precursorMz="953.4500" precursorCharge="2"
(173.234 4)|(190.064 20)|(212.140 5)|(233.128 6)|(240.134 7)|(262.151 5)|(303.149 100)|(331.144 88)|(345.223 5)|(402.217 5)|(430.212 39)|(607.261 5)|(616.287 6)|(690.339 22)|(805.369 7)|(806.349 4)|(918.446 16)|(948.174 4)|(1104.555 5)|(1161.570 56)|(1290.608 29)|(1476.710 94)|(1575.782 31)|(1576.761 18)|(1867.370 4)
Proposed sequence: [Carbamidomethyl]-C[Carbamidomethyl]LVWEGSVLDSEEGIR [leaning, 75%]
Annotation:
345.223,y3
690.339,y6
805.369,y7
918.446,y8
1104.555,y10
1161.570,y11
1290.608,y12
1476.710,y13
1575.782,y14
331.144,b2
430.212,b3
616.287,b4
190.064,a1
303.149,a2
402.217,a3

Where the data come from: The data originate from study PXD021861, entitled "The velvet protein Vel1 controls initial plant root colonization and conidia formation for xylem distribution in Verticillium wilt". Origin (species): Verticillium dahliae JR2. Protein digestion was performed with trypsin. What were the spectra measured on? Q Exactive HF. Fragment peaks have been charge-reduced to 1+ wherever their charge could be determined.